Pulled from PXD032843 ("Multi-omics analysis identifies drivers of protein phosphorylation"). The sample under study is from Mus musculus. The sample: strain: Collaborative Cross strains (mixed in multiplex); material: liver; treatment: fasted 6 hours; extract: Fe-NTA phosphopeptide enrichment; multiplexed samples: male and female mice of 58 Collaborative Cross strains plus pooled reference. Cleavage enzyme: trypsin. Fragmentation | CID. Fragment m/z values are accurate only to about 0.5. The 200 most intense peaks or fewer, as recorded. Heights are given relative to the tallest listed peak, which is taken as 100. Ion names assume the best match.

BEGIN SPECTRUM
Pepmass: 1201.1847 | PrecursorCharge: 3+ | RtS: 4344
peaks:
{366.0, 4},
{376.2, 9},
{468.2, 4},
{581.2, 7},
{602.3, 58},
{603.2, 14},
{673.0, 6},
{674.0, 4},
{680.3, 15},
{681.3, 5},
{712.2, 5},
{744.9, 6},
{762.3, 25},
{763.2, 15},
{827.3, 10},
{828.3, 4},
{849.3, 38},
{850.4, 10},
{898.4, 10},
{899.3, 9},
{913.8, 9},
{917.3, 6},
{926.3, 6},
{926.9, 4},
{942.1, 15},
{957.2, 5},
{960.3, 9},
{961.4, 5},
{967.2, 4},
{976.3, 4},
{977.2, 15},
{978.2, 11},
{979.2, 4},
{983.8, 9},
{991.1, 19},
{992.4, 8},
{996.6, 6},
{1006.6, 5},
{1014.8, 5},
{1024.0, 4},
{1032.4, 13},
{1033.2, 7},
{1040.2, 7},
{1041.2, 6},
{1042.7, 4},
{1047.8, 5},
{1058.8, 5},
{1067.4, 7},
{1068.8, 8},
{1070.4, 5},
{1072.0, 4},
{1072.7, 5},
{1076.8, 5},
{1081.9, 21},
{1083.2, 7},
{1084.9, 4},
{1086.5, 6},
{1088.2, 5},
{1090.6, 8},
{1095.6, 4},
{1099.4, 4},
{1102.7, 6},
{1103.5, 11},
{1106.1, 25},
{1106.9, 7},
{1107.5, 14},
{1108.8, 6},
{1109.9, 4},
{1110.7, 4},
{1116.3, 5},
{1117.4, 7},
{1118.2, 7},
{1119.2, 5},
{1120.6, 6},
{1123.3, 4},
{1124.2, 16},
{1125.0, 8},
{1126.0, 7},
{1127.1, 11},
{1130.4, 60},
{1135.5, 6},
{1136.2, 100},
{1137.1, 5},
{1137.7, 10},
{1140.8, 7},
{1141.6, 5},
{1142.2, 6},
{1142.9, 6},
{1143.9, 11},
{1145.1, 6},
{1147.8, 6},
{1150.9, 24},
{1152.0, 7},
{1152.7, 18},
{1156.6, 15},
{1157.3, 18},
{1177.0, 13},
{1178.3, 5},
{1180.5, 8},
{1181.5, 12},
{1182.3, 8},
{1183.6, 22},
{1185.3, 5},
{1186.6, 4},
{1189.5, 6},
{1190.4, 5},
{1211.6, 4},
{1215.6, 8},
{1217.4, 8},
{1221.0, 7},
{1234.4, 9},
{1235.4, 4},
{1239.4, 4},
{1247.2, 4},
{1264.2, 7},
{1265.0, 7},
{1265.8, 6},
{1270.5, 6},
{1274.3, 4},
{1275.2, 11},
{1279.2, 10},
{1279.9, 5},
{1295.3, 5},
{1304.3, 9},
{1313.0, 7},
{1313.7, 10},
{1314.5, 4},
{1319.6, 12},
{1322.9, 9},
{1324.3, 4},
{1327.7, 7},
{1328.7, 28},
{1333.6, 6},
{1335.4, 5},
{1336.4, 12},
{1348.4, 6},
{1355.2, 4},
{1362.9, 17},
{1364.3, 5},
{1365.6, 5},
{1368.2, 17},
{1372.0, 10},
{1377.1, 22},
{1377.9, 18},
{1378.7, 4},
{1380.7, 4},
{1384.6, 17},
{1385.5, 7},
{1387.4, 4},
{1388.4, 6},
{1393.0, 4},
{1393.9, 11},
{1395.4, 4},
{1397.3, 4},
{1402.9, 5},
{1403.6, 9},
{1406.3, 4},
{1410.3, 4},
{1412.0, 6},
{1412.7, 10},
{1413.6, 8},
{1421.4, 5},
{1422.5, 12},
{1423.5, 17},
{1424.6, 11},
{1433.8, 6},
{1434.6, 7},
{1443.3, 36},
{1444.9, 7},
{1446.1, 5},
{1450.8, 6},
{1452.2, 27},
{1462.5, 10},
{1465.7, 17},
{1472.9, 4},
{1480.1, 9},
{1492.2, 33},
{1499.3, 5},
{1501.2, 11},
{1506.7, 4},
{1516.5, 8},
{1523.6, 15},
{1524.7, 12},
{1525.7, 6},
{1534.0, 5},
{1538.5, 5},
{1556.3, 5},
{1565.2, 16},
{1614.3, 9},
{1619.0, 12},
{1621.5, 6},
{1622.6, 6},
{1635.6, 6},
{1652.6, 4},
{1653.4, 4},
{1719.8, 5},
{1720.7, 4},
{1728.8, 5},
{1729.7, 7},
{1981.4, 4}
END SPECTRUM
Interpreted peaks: [(376.2, "y1"), (468.2, "b2"), (581.2, "b3"), (602.3, "y3"), (603.2, "y3 13C"), (680.3, "b4"), (681.3, "b4 13C"), (762.3, "y4"), (763.2, "y4 13C"), (827.3, "b5"), (828.3, "b5 13C"), (849.3, "y5"), (850.4, "y5 13C"), (898.4, "b6"), (926.3, "b14-H3PO4++"), (942.1, "y14++"), (960.3, "y6-NH3"), (961.4, "y6-NH3 13C"), (977.2, "y6"), (978.2, "y6 13C"), (1084.9, "b17-H3PO4++"), (1135.5, "b18-H3PO4++"), (1180.5, "b8"), (1217.4, "y8-NH3"), (1234.4, "y8"), (1235.4, "y8 13C"), (1264.2, "b20-H3PO4++"), (1335.4, "y9"), (1372.0, "b22-H3PO4++"), (1377.1, "b21++"), (1412.7, "y22-H3PO4++"), (1422.5, "y10"), (1423.5, "b10"), (1424.6, "b10 13C"), (1523.6, "y11"), (1524.7, "y11 13C"), (1621.5, "b12-H3PO4"), (1622.6, "b12-H3PO4 13C"), (1652.6, "y12")]
Top candidate: (tmt)-THIVFAS(ph)DNES(ph)ETEETSTQEQSC(cam)PEK(tmt)
Chance of being right: 40%
Could also be: (tmt)-THIVFAS(ph)DNESET(ph)EETSTQEQSC(cam)PEK(tmt) - 30%; (tmt)-THIVFASDNES(ph)ET(ph)EETSTQEQSC(cam)PEK(tmt) - 20%
Positional isomers that this scan does not fully resolve.
Species: Mus musculus